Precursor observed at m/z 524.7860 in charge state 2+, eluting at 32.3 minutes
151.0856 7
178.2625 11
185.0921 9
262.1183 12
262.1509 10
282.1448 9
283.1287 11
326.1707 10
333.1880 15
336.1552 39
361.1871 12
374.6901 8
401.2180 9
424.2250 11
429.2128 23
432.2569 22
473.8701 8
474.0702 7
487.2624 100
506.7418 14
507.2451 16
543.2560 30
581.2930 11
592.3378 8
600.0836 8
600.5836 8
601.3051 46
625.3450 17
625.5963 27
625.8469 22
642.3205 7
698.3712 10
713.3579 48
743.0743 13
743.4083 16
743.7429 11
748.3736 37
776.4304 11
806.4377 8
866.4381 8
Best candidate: EITSSVVASR (confidence 0.90)
Modified residues: none; Precursor mass error: +1.3 ppm; Explained intensity: 11%; Taxon: Homo sapiens; Precursor neutral mass: 1047.557 Da
Matched peaks: 262.1509 y2+, 333.1880 y3+, 432.2569 y4+, 806.4377 y8+, 326.1707 b3-H2O+, 698.3712 b7-H2O+

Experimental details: The sample was prepared from Homo sapiens. Sample conditions: material: brain tumor tissue; clinical group: medulloblastoma; extract: HLA class I immunoprecipitation (W6/32). The peptides were measured without protease digestion. Spectra from Orbitrap Fusion Lumos, fragmentation method CID.